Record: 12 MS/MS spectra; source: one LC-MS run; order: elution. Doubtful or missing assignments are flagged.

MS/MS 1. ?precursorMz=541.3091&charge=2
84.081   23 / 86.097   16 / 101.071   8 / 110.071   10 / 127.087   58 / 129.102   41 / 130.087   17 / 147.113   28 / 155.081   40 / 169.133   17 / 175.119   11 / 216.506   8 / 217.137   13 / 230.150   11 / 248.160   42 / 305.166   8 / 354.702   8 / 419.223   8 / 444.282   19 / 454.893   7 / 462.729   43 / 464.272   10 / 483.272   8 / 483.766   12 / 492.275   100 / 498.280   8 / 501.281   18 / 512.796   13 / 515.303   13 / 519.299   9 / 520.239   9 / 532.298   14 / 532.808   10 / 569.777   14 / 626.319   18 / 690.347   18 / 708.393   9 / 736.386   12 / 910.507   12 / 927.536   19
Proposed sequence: GPPTTIPRSR (likely, 80%)
Peak identities: 175.119 [y1], 515.303 [y4], 927.536 [y8], 464.272 [y8++], 512.796 [y9++], 155.081 [b2], 498.280 [y4-NH3], 910.507 [y8-NH3], 127.087 [a2], 532.298 [prec-H2O++], 86.097 [imm L/I]

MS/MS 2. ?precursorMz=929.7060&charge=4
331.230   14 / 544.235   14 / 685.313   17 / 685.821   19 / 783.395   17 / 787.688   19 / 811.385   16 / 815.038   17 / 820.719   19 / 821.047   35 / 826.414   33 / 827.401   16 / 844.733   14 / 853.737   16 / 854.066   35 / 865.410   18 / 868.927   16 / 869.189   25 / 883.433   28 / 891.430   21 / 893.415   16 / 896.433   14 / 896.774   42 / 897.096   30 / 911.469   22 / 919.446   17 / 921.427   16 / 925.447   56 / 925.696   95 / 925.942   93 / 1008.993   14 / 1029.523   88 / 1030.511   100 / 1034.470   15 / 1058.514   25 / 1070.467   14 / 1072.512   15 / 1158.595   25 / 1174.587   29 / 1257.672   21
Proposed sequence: EDGNKPGKEDGNKPGKEDGNGVHVVKPGDTVN(+0.98)DIAK (unlikely, 35%); alternatively EDGNKPGKEDGNKPGKEDGN(+0.98)GVHVVKPGDTVNDIAK (unlikely, 15%)
Positional isomers that this scan does not fully resolve.
Peak identities for the leading candidate: 331.230 [y3], 1030.511 [y10], 1158.595 [y11], 1257.672 [y12], 544.235 [b5], 826.414 [b8], 1070.467 [b10], 685.313 [b13++], 925.447 [prec-NH3++++], 685.821 [b13++ isotope], 925.696 [prec-NH3++++ isotope], 925.942 [prec-NH3++++ 2nd isotope]

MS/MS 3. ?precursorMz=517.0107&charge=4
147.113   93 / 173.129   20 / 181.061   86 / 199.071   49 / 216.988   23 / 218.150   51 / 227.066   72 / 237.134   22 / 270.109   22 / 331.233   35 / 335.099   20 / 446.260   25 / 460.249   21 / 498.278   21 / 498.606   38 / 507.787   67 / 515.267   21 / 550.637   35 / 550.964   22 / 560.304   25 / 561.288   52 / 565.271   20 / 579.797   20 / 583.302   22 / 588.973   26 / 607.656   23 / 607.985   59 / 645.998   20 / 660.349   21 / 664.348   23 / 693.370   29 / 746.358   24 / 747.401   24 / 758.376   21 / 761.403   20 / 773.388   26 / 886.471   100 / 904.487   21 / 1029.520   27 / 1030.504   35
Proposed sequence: EDGNGVHVVKPGDTVN(+0.98)DIAK (confident, 98%)
Peak identities: 147.113 [y1], 218.150 [y2], 331.233 [y3], 446.260 [y4], 561.288 [y5], 660.349 [y6], 761.403 [y7], 1030.504 [y10], 579.797 [y11++], 747.401 [y14++], 498.606 [y14+++], 550.637 [y16+++], 607.656 [y18+++], 645.998 [y19+++], 227.066 [b2-H2O], 237.134 [int. VH], 270.109 [int. PGD]

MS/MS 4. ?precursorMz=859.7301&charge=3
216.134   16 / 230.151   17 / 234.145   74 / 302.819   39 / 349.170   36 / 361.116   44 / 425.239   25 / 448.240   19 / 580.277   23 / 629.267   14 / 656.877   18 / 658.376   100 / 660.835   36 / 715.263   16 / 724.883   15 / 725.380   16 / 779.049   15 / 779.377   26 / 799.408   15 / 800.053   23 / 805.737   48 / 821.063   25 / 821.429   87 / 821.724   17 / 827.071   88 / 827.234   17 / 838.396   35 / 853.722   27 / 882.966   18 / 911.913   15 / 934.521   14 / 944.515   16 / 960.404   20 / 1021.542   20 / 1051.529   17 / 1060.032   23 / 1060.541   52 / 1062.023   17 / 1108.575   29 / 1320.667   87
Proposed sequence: SGM(+15.99)S(+79.97)PEQSKTKPDSSIYPLVDSK (likely, 75%); alternatively S(+79.97)GM(+15.99)SPEQSKTKPDSSIYPLVDSK (unlikely, 25%)
Positional isomers that this scan does not fully resolve.
Peak identities for the leading candidate: 234.145 [y2], 349.170 [y3], 448.240 [y4], 658.376 [y6], 821.429 [y7], 934.521 [y8], 1021.542 [y9], 1108.575 [y10], 1320.667 [y12], 660.835 [y12++], 724.883 [y13++], 882.966 [y16++], 1060.032 [y19++], 629.267 [b11++], 960.404 [b17++], 216.134 [y2-H2O], 1051.529 [y19-NH3++], 361.116 [b4-H3PO4], 715.263 [b7-H3PO4], 580.277 [b11-H3PO4++], 827.071 [prec-H3PO4+++], 838.396 [prec-CH4SO+++], 853.722 [prec-H2O+++], 230.151 [int. KT], 425.239 [int. PLVD], 725.380 [y13++ isotope], 1060.541 [y19++ isotope]

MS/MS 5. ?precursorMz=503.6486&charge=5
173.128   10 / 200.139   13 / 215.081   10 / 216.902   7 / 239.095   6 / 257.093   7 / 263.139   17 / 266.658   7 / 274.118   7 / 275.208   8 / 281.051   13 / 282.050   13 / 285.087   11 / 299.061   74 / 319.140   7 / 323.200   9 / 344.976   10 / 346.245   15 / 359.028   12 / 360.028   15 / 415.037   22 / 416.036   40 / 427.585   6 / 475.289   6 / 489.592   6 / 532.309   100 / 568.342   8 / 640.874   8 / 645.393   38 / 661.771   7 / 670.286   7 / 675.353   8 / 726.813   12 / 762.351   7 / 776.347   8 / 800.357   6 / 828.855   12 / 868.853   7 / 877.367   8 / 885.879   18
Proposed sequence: NGFIQSLKDDPSQSTNVLGEAKK with a calcium ion in place of two protons (+37.947 Da) (unlocalised) (possible, 40%)
Peak identities: 275.208 [y2], 346.245 [y3], 475.289 [y4], 532.309 [y5], 266.658 [y5++], 645.393 [y6], 323.200 [y6++], 319.140 [b3], 828.855 [b15++], 885.879 [b16++], 877.367 [b16-NH3++]

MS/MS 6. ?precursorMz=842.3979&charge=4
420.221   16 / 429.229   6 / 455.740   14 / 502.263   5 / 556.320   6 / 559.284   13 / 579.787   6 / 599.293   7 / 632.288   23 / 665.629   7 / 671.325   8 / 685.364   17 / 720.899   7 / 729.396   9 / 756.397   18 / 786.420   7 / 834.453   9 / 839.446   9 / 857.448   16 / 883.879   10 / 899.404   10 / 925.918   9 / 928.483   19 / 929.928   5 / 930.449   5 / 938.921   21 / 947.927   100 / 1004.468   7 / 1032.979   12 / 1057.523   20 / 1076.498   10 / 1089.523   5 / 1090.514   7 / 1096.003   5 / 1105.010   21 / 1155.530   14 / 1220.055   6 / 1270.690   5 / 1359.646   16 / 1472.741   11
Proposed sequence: GRVTAAEATAETGSGLPGAGSDLAVTGSDAVGPGSGGK + a calcium ion in place of two protons (+37.947 Da) (site open) (possible, 40%)
Peak identities: 502.263 [y6], 559.284 [y7], 729.396 [y9], 899.404 [y21++], 947.927 [y22++], 1004.468 [y23++], 1032.979 [y24++], 1076.498 [y25++], 1105.010 [y26++], 1155.530 [y27++], 1220.055 [y28++], 556.320 [b6], 685.364 [b7], 756.397 [b8], 857.448 [b9], 429.229 [b9++], 928.483 [b10], 1057.523 [b11], 579.787 [b12++], 1359.646 [b15], 1472.741 [b16], 938.921 [y22-H2O++], 1096.003 [y26-H2O++], 839.446 [b9-H2O], 420.221 [b9-H2O++], 455.740 [b10-H2O++], 599.293 [b13-H2O++], 671.325 [b15-H2O++]

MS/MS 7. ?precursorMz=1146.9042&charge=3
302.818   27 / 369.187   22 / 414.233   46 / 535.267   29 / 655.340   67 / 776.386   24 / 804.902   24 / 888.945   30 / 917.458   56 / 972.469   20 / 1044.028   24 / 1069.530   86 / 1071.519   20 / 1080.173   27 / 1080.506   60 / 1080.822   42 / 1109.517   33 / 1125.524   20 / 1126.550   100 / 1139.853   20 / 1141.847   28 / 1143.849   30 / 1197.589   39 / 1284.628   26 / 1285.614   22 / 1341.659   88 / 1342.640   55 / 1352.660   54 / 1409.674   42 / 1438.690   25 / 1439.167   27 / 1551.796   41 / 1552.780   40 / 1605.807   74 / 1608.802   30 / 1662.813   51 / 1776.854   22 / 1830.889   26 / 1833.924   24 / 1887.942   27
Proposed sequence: VGAP(+15.99)GPAGARGSDGSVGPVGPAGPIGSAGPP(+15.99)GFP(+15.99)GAP(+15.99)GPK (unlikely, 30%)
Peak identities: 414.233 [y4], 655.340 [y7], 972.469 [y10], 1069.530 [y11], 535.267 [y11++], 1126.550 [y12], 1197.589 [y13], 1284.628 [y14], 1341.659 [y15], 1551.796 [y17], 776.386 [y17++], 1608.802 [y18], 804.902 [y18++], 888.945 [y20++], 1833.924 [y21], 917.458 [y21++], 1044.028 [y24++], 1109.517 [b13], 1352.660 [b16], 1409.674 [b17], 1605.807 [b19], 1662.813 [b20], 1830.889 [b22], 1887.942 [b23]

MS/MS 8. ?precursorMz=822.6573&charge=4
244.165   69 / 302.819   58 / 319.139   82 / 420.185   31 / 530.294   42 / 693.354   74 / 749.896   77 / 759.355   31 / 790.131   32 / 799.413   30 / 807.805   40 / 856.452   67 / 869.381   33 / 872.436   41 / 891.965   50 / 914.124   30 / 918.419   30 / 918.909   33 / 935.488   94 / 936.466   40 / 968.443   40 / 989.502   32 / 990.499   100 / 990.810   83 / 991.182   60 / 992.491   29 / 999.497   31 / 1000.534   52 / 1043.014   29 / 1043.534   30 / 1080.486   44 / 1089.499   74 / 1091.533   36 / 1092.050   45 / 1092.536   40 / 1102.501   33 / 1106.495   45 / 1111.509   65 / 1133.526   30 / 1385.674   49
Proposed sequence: NGFTQSLKDDPSQSANVLGEAQKLNDSQAPK (likely, 75%)
Peak identities: 244.165 [y2], 530.294 [y5], 759.355 [y7], 872.436 [y8], 1000.534 [y9], 1385.674 [y13], 693.354 [y13++], 749.896 [y14++], 799.413 [y15++], 856.452 [y16++], 891.965 [y17++], 935.488 [y18++], 999.497 [y19++], 1043.014 [y20++], 1091.533 [y21++], 914.124 [y26+++], 990.499 [y28+++], 319.139 [b3], 420.185 [b4], 1106.495 [b10], 1089.499 [b10-NH3]

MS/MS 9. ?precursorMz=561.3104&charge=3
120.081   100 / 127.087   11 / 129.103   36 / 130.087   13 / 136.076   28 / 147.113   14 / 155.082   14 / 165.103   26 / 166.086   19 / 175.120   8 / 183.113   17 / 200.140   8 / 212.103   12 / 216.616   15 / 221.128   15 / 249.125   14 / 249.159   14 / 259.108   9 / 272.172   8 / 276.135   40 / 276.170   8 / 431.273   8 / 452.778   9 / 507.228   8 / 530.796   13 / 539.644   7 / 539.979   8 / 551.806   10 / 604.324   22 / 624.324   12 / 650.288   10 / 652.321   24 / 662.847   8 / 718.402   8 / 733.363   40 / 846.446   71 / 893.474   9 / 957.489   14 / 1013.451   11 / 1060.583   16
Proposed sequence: VM(+15.99)FKVPGFDRVLEK at M+1 (possible, 50%)
Peak identities: 147.113 [y1], 1060.583 [y9], 530.796 [y9++], 718.402 [b6], 129.103 [y1-H2O], 130.087 [y1-NH3], 183.113 [b2-CH4SO], 604.324 [b5-NH3], 539.644 [prec-CH4SO+++], 120.081 [imm F], 539.979 [prec-CH4SO+++ isotope]

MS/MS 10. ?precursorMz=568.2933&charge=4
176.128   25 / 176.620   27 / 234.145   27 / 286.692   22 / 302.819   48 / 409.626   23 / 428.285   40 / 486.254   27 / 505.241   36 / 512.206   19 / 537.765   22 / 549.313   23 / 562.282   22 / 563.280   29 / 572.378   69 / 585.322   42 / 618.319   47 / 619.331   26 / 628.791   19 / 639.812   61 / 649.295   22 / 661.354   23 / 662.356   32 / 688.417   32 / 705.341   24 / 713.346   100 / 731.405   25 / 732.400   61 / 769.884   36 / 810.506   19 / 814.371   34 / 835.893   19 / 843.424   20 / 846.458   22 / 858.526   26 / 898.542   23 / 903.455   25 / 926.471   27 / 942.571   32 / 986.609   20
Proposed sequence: KEDLVFIFWAPENAPLKSK plus a calcium ion in place of two protons (+37.947 Da), site not determined (possible, 40%)
Peak identities: 234.145 [y2], 572.378 [y5], 286.692 [y5++], 639.812 [y11++], 713.346 [y12++], 769.884 [y13++], 843.424 [y14++], 486.254 [b4], 585.322 [b5], 732.400 [b6], 814.371 [b13++], 537.765 [y10-H2O++]

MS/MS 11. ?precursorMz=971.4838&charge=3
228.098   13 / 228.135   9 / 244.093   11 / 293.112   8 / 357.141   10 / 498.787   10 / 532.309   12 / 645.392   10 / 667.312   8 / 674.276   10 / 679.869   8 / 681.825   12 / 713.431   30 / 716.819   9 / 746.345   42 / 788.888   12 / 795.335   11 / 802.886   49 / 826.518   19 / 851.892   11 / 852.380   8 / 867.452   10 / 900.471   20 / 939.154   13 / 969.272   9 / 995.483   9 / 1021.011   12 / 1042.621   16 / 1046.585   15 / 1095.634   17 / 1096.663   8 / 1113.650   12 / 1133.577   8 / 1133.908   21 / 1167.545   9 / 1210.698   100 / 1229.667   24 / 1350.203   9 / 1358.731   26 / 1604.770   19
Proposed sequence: SAS(+79.97)EPSLHRTQADELPACLLSAARLVP (possible, 45%); alternatively S(+79.97)ASEPSLHRTQADELPACLLSAARLVP (possible, 40%)
Positional isomers that this scan does not fully resolve.
Peak identities for the leading candidate: 713.431 [y7], 826.518 [y8], 1042.621 [y10], 1113.650 [y11], 1210.698 [y12], 1229.667 [y23++], 795.335 [b14++], 851.892 [b15++], 1095.634 [y11-H2O], 228.098 [b3-H3PO4], 357.141 [b4-H3PO4], 681.825 [b13-H3PO4++], 746.345 [b14-H3PO4++], 1604.770 [b15-H3PO4], 802.886 [b15-H3PO4++], 1350.203 [b26-H3PO4++]

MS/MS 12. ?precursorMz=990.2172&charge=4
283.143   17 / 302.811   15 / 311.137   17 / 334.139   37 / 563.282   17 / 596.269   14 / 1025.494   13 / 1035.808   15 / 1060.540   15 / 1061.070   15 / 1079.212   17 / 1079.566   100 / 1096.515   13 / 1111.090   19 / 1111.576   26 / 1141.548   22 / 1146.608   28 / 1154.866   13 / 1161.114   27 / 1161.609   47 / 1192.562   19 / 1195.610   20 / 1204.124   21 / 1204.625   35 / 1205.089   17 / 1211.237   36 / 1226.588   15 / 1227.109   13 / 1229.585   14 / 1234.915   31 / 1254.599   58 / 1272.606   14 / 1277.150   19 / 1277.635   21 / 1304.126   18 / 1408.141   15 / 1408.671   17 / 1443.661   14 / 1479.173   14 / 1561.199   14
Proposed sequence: GEFYVIEYAAC(+305.07)DATYNEIVTFERLRPVNQNK (possible, 40%)
Peak identities: 1111.090 [y18++], 1146.608 [y19++], 1204.124 [y20++], 1408.141 [y21++], 1443.661 [y22++], 1479.173 [y23++], 334.139 [b3], 596.269 [b5], 1195.610 [y20-NH3++], 1204.625 [y20++ isotope]

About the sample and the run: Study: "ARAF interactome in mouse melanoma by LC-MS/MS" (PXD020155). Sample origin: Mus musculus. NP40 lysis; anti-ARAF immunoprecipitation with protein-A magnetic beads; on-bead trypsin/LysC digestion; C18 StageTip desalting; nanoLC on a 50 cm C18 column; Q Exactive HF-X, data-dependent top-20 HCD, label-free. The sample: strain: NRAS-mutated mouse melanoma cells; material: cultured melanoma cells; medium: HAM F-12 with 10% fetal bovine serum; extract: anti-ARAF immunoprecipitation, on-bead tryptic digest. Digestion enzyme: trypsin. Fragmentation was carried out by HCD, with Q Exactive HF-X as the instrument.